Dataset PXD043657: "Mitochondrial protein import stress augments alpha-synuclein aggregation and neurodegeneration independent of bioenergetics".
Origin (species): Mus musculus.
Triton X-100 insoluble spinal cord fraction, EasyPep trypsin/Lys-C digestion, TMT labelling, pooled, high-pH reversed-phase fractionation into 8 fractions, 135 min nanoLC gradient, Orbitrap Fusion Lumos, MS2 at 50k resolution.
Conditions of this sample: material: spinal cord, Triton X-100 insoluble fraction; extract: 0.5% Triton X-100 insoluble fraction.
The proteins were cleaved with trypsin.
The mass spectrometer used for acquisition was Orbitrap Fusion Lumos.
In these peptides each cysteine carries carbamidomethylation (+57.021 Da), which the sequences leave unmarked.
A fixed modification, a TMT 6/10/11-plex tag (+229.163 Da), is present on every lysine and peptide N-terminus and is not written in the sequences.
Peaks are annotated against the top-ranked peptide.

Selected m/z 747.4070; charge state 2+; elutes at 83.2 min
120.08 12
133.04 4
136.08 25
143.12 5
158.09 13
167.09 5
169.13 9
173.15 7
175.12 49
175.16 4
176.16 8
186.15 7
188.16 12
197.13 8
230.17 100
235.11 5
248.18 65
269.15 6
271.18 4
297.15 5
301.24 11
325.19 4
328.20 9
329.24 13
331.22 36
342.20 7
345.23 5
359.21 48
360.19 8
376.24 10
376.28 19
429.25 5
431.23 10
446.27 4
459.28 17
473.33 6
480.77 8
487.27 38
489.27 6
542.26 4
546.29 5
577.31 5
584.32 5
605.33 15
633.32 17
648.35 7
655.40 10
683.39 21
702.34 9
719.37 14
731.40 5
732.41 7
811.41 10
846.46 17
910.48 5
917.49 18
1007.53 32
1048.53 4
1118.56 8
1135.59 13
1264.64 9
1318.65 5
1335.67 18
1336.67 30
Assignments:
mz,ion
175.12,y1
345.23,y3
446.27,y4
577.31,y5
648.35,y6
811.41,y7
910.48,y8
1007.53,y9
1135.59,y10
359.21,b1
487.27,b2
584.32,b3
683.39,b4
846.46,b5
917.49,b6
1048.53,b7
158.09,y1-NH3
271.18,y2-NH3
328.20,y3-NH3
429.25,y4-NH3
1118.56,y10-NH3
331.22,a1
459.28,a2
655.40,a4
169.13,internal PV-CO
197.13,internal PV
235.11,internal YA
325.19,internal QPV
360.19,internal PVY
431.23,internal PVYA
136.08,Y immonium
230.17,tag ion
Match: EQPVYAMTGLR
Probability: 0.99
Alternative assignments: -
Mods: only the fixed ones; Calculated monoisotopic mass: 1492.7911 Da; Mass error: +5.6 ppm; Share of listed intensity explained: 61%; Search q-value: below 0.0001; Observed mass: 1492.799 Da